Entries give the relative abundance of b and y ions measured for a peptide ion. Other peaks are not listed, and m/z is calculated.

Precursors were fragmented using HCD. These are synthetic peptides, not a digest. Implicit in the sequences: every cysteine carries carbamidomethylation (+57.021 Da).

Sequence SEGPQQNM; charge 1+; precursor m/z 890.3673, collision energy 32
mz = 150.06 relInt = 25 annotation = y1 | mz = 264.10 relInt = 23 annotation = y2 | mz = 274.10 relInt = 25 annotation = b3 |
mz = 392.16 relInt = 56 annotation = y3 | mz = 499.21 relInt = 50 annotation = b5 | mz = 617.27 relInt = 97 annotation = y5 |
mz = 627.27 relInt = 59 annotation = b6 | mz = 674.29 relInt = 100 annotation = y6 | mz = 741.32 relInt = 25 annotation = b7

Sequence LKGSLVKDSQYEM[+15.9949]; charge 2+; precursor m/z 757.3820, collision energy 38
mz = 166.05 relInt = 100 annotation = y1 | mz = 242.19 relInt = 25 annotation = b2 | mz = 295.10 relInt = 19 annotation = y2 |
mz = 299.21 relInt = 6 annotation = b3 | mz = 386.24 relInt = 13 annotation = b4 | mz = 458.16 relInt = 14 annotation = y3 |
mz = 499.32 relInt = 9 annotation = b5 | mz = 598.39 relInt = 15 annotation = b6 | mz = 700.84 relInt = 2 annotation = y12++ |
mz = 726.49 relInt = 5 annotation = b7 | mz = 841.51 relInt = 5 annotation = b8 | mz = 916.37 relInt = 11 annotation = y7 |
mz = 928.55 relInt = 4 annotation = b9 | mz = 1015.44 relInt = 7 annotation = y8 | mz = 1056.60 relInt = 10 annotation = b10 |
mz = 1128.52 relInt = 3 annotation = y9 | mz = 1215.56 relInt = 2 annotation = y10 | mz = 1219.67 relInt = 4 annotation = b11 |
mz = 1272.58 relInt = 6 annotation = y11 | mz = 1348.71 relInt = 2 annotation = b12

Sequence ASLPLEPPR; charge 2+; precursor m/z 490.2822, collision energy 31
mz = 159.08 relInt = 5 annotation = b2 | mz = 175.12 relInt = 5 annotation = y1 | mz = 272.17 relInt = 2 annotation = y2 |
mz = 354.71 relInt = 84 annotation = y6++ | mz = 369.22 relInt = 52 annotation = y3 | mz = 411.25 relInt = 6 annotation = y7++ |
mz = 498.27 relInt = 31 annotation = y4 | mz = 611.35 relInt = 25 annotation = y5 | mz = 708.40 relInt = 100 annotation = y6 |
mz = 821.49 relInt = 4 annotation = y7

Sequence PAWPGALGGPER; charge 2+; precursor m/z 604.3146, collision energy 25
mz = 169.10 relInt = 18 annotation = b2 | mz = 175.12 relInt = 2 annotation = y1 | mz = 355.18 relInt = 36 annotation = b3 |
mz = 427.23 relInt = 11 annotation = y9++ | mz = 452.23 relInt = 2 annotation = b4 | mz = 458.24 relInt = 2 annotation = y4 |
mz = 515.26 relInt = 5 annotation = y5 | mz = 520.27 relInt = 41 annotation = y10++ | mz = 580.29 relInt = 2 annotation = b6 |
mz = 628.34 relInt = 4 annotation = y6 | mz = 693.37 relInt = 2 annotation = b7 | mz = 699.38 relInt = 2 annotation = y7 |
mz = 756.40 relInt = 6 annotation = y8 | mz = 853.45 relInt = 100 annotation = y9 | mz = 1039.53 relInt = 9 annotation = y10 |
mz = 1110.57 relInt = 5 annotation = y11

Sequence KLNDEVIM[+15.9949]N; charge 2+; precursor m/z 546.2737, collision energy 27
mz = 133.06 relInt = 34 annotation = y1 | mz = 280.10 relInt = 58 annotation = y2 | mz = 393.18 relInt = 15 annotation = y3 |
mz = 406.73 relInt = 7 annotation = b7++ | mz = 471.26 relInt = 7 annotation = b4 | mz = 480.25 relInt = 6 annotation = b8++ |
mz = 492.25 relInt = 3 annotation = y4 | mz = 600.30 relInt = 10 annotation = b5 | mz = 699.37 relInt = 63 annotation = b6 |
mz = 812.45 relInt = 100 annotation = b7 | mz = 959.49 relInt = 33 annotation = b8

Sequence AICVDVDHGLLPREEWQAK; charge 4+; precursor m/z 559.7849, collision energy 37
mz = 147.11 relInt = 64 annotation = y1 | mz = 185.13 relInt = 50 annotation = b2 | mz = 218.15 relInt = 64 annotation = y2 |
mz = 345.16 relInt = 13 annotation = b3 | mz = 346.21 relInt = 11 annotation = y3 | mz = 386.21 relInt = 7 annotation = y9+++ |
mz = 482.92 relInt = 3 annotation = b13+++ | mz = 488.60 relInt = 23 annotation = y12+++ | mz = 522.27 relInt = 30 annotation = y8++ |
mz = 526.94 relInt = 12 annotation = y13+++ | mz = 532.29 relInt = 20 annotation = y4 | mz = 559.96 relInt = 16 annotation = y14+++ |
mz = 578.81 relInt = 9 annotation = y9++ | mz = 598.30 relInt = 29 annotation = y15+++ | mz = 631.33 relInt = 29 annotation = y16+++ |
mz = 635.35 relInt = 12 annotation = y10++ | mz = 658.32 relInt = 4 annotation = b6 | mz = 661.33 relInt = 5 annotation = y5 |
mz = 663.86 relInt = 57 annotation = y11++ | mz = 684.67 relInt = 12 annotation = y17+++ | mz = 697.34 relInt = 3 annotation = b18+++ |
mz = 722.37 relInt = 6 annotation = y18+++ | mz = 723.88 relInt = 15 annotation = b13++ | mz = 732.39 relInt = 100 annotation = y12++ |
mz = 789.90 relInt = 51 annotation = y13++ | mz = 839.44 relInt = 24 annotation = y14++ | mz = 896.95 relInt = 75 annotation = y15++ |
mz = 946.47 relInt = 16 annotation = y7 | mz = 1026.50 relInt = 23 annotation = y17++ | mz = 1043.53 relInt = 57 annotation = y8 |
mz = 1045.51 relInt = 8 annotation = b18++ | mz = 1156.61 relInt = 24 annotation = y9 | mz = 1269.69 relInt = 11 annotation = y10 |
mz = 1326.72 relInt = 45 annotation = y11 | mz = 1463.78 relInt = 4 annotation = y12 | mz = 1578.80 relInt = 3 annotation = y13

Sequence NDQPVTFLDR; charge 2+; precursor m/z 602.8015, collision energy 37
mz = 175.12 relInt = 29 annotation = y1 | mz = 230.08 relInt = 26 annotation = b2 | mz = 290.15 relInt = 5 annotation = y2 |
mz = 358.14 relInt = 17 annotation = b3 | mz = 403.23 relInt = 10 annotation = y3 | mz = 424.24 relInt = 2 annotation = y7++ |
mz = 550.30 relInt = 14 annotation = y4 | mz = 651.35 relInt = 31 annotation = y5 | mz = 750.41 relInt = 15 annotation = y6 |
mz = 847.47 relInt = 100 annotation = y7 | mz = 975.53 relInt = 5 annotation = y8

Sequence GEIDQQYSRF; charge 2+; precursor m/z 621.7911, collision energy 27
mz = 166.09 relInt = 6 annotation = y1 | mz = 187.07 relInt = 52 annotation = b2 | mz = 300.16 relInt = 15 annotation = b3 |
mz = 322.19 relInt = 12 annotation = y2 | mz = 409.22 relInt = 37 annotation = y3 | mz = 414.70 relInt = 8 annotation = y6++ |
mz = 415.18 relInt = 9 annotation = b4 | mz = 472.22 relInt = 4 annotation = y7++ | mz = 528.76 relInt = 20 annotation = y8++ |
mz = 539.25 relInt = 4 annotation = b9++ | mz = 543.24 relInt = 8 annotation = b5 | mz = 572.28 relInt = 53 annotation = y4 |
mz = 671.30 relInt = 4 annotation = b6 | mz = 700.34 relInt = 52 annotation = y5 | mz = 828.40 relInt = 40 annotation = y6 |
mz = 834.36 relInt = 4 annotation = b7 | mz = 943.43 relInt = 100 annotation = y7 | mz = 1056.51 relInt = 23 annotation = y8 |
mz = 1077.50 relInt = 1 annotation = b9

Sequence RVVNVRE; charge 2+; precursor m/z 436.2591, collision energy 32
mz = 148.06 relInt = 29 annotation = y1 | mz = 355.25 relInt = 29 annotation = b3 | mz = 362.73 relInt = 57 annotation = b6++ |
mz = 469.29 relInt = 100 annotation = b4 | mz = 517.27 relInt = 14 annotation = y4 | mz = 568.36 relInt = 57 annotation = b5 |
mz = 616.34 relInt = 57 annotation = y5 | mz = 715.41 relInt = 71 annotation = y6

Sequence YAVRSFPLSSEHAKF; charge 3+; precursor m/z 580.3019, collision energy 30
mz = 166.09 relInt = 30 annotation = y1 | mz = 235.11 relInt = 12 annotation = b2 | mz = 251.64 relInt = 4 annotation = y4++ |
mz = 289.16 relInt = 1 annotation = b5++ | mz = 294.18 relInt = 14 annotation = y2 | mz = 316.16 relInt = 2 annotation = y5++ |
mz = 334.18 relInt = 2 annotation = b3 | mz = 359.68 relInt = 7 annotation = y6++ | mz = 362.69 relInt = 27 annotation = b6++ |
mz = 365.22 relInt = 9 annotation = y3 | mz = 403.20 relInt = 15 annotation = y7++ | mz = 411.22 relInt = 51 annotation = b7++ |
mz = 467.76 relInt = 4 annotation = b8++ | mz = 490.28 relInt = 6 annotation = b4 | mz = 502.28 relInt = 17 annotation = y4 |
mz = 508.26 relInt = 16 annotation = y9++ | mz = 511.28 relInt = 4 annotation = b9++ | mz = 577.31 relInt = 7 annotation = b5 |
mz = 631.32 relInt = 6 annotation = y5 | mz = 687.84 relInt = 8 annotation = b12++ | mz = 718.35 relInt = 16 annotation = y6 |
mz = 723.36 relInt = 9 annotation = b13++ | mz = 724.38 relInt = 100 annotation = b6 | mz = 752.90 relInt = 12 annotation = y13++ |
mz = 787.41 relInt = 10 annotation = b14++ | mz = 788.42 relInt = 19 annotation = y14++ | mz = 805.38 relInt = 58 annotation = y7 |
mz = 821.43 relInt = 1 annotation = b7 | mz = 918.47 relInt = 13 annotation = y8 | mz = 934.51 relInt = 9 annotation = b8 |
mz = 1015.52 relInt = 6 annotation = y9 | mz = 1021.55 relInt = 3 annotation = b9 | mz = 1108.58 relInt = 1 annotation = b10 |
mz = 1237.62 relInt = 5 annotation = b11

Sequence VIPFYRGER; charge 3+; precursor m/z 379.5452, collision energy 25
mz = 175.12 relInt = 2 annotation = y1 | mz = 213.16 relInt = 4 annotation = b2 | mz = 340.68 relInt = 2 annotation = y5++ |
mz = 414.21 relInt = 7 annotation = y6++ | mz = 462.74 relInt = 100 annotation = y7++ | mz = 519.28 relInt = 2 annotation = y8++